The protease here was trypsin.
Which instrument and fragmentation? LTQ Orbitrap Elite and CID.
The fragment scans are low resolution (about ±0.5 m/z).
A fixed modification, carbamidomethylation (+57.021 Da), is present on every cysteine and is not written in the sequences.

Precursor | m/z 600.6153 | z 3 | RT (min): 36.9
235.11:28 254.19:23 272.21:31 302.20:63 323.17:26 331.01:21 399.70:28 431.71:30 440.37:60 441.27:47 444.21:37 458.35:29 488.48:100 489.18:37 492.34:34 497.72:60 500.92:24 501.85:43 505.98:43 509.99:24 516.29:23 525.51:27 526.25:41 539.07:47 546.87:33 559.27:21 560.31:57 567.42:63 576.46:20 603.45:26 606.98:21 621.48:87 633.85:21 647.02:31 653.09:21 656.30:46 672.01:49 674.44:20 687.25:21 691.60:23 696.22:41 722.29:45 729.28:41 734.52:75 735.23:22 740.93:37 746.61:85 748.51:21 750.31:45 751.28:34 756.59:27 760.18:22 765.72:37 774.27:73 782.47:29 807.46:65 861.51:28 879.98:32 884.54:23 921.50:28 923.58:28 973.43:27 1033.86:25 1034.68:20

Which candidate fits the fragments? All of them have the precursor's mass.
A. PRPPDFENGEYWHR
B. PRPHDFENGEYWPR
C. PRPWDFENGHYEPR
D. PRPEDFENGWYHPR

Choice B, PRPHDFENGEYWPR. b and y ion matches: 4 for A, 16 for B, 5 for C and 5 for D.

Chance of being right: 0.99
Ion assignments:
m/z 272.21: y2
m/z 458.35: y3
m/z 621.48: y4
m/z 807.46: y6
m/z 921.50: y7
m/z 774.27: y12++
m/z 254.19: b2
m/z 603.45: b5
m/z 302.20: b5++
m/z 497.72: b8++
m/z 672.01: b11++
m/z 861.51: b7-H2O
m/z 323.17: a3
m/z 440.37: b7++ or y3-H2O
m/z 488.48: b4 or b8-H2O++
m/z 750.31: y5 or b6